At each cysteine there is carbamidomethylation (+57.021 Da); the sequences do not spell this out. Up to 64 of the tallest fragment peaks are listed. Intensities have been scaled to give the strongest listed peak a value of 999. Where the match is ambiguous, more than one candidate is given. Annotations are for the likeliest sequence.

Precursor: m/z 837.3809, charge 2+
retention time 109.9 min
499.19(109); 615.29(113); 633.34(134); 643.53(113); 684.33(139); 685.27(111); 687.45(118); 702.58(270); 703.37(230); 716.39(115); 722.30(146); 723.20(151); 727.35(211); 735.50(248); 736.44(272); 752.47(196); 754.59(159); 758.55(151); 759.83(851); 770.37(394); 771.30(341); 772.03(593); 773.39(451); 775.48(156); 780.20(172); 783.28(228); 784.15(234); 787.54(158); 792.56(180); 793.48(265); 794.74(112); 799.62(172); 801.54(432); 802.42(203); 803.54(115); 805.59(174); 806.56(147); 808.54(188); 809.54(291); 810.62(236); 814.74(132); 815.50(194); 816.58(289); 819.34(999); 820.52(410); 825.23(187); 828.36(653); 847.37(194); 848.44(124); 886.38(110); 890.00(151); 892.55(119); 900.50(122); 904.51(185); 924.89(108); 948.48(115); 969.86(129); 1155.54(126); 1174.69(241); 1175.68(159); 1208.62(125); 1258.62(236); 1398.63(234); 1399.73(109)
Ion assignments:
| m/z | ion |
|---|---|
| 847.37 | y7 |
| 904.51 | y8 |
| 1258.62 | y12 |
| 770.37 | b8 |
| 1155.54 | b12 |
| 1398.63 | b14 |
| 886.38 | y8-H2O |
| 828.36 | p-H2O^2 |
| 848.44 | y7 isotope |
| 1399.73 | b14 isotope |
Leading candidate: DNADPSGLGNTLGWAW [likely, 75%]

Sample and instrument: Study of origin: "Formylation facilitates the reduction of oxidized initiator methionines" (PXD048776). Sample origin: Escherichia coli. The study asks how formylation or acetylation of initiator methionines affects their oxidation and their enzymatic reduction by methionine sulfoxide reductases. These two runs appear to be in vitro assays of a formylated MobB N-terminal substrate reduced by MsrA or by MsrB. Experimental condition: method: C18 nanoLC, Orbitrap Fusion Lumos, positive mode, DDA CID. enzyme=trypsin. MS2 fragmentation method: CID. Low-resolution MS/MS; allow 0.5 m/z on fragment masses.